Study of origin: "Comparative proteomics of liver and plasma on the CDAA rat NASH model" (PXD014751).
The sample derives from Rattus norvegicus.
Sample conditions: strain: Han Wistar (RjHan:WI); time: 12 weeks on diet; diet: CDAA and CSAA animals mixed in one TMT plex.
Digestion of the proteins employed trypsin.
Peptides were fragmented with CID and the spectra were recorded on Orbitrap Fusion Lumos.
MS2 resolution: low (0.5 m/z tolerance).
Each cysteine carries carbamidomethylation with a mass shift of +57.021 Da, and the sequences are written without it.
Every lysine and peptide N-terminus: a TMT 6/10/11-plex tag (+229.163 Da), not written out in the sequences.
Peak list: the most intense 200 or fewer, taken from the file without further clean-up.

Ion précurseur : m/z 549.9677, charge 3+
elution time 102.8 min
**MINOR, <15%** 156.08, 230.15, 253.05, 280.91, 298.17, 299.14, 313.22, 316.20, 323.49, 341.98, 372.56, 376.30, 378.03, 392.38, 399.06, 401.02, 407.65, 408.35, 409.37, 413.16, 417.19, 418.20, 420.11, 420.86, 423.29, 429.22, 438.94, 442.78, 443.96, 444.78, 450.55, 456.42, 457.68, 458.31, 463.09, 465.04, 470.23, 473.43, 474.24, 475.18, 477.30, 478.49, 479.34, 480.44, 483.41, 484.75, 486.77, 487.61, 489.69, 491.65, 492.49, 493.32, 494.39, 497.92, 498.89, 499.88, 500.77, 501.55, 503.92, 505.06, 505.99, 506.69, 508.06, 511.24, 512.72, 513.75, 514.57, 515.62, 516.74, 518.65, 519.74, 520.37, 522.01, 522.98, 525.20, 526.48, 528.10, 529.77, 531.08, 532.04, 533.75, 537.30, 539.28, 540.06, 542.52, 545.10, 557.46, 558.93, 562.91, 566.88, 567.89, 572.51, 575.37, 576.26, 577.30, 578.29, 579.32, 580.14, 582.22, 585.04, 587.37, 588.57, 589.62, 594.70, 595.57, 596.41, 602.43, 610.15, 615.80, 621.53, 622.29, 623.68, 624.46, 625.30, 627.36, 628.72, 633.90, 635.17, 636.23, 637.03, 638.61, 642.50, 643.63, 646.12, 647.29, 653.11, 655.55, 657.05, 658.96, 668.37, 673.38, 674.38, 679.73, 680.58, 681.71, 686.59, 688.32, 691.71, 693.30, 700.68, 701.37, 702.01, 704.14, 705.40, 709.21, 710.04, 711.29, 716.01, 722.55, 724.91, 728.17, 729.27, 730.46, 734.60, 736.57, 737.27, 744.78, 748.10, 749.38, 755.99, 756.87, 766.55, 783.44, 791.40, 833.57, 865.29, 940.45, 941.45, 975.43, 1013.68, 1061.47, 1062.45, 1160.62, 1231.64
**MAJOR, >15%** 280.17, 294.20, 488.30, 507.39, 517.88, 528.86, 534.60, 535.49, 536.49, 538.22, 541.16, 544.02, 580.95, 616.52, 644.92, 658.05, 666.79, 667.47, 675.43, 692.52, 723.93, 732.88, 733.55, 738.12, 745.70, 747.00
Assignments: 156.08 [y1]; 294.20 [b1^2]; 298.17 [y2-H2O]; 316.20 [y2]; 417.19 [y3]; 418.20 [y3 iso1]; 442.78 [b4^2]; 488.30 [y4]; 507.39 [b5^2]; 531.08 [y9^2]; 544.02 [p-H2O^3]; 580.95 [b6^2]; 587.37 [b1]; 616.52 [b7^2]; 635.17 [y5]; 636.23 [y5 iso1]; 658.05 [b8-H2O^2]; 666.79 [b8^2]; 738.12 [b9-H2O^2]; 747.00 [b9^2]; 865.29 [y7]; 1013.68 [b5]; 1061.47 [y9]; 1062.45 [y9 iso1]
Rank 1: KPVTEFATCH
Confidence: 0.99
Mods: only the fixed ones
Molecular formula: C68[13C]8H120N16[15N]2O20S
Precursor error: -2.6 ppm
Matched intensity: 37%
Bond coverage: 8 of 9
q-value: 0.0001
Observed mass: 1646.881 Da